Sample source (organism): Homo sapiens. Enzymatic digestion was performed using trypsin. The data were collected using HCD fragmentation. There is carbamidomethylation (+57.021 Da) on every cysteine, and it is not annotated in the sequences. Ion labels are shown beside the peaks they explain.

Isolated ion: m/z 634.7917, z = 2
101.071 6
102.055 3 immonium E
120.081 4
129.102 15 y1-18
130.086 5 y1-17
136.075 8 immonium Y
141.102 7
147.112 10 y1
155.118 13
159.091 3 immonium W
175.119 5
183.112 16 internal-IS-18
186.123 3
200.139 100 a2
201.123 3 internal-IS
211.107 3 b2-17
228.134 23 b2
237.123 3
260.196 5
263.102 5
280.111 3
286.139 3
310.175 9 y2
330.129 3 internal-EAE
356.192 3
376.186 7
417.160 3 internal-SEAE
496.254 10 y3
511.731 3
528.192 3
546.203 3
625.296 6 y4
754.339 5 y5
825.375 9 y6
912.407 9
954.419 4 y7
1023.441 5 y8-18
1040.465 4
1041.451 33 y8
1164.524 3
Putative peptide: NISEAEEWYK
Confidence: 0.65
Alternative assignments: NLQ[+0.9840]SAEEWYK (prob. 0.25)
More than one peptide fits the precursor and some of the fragments.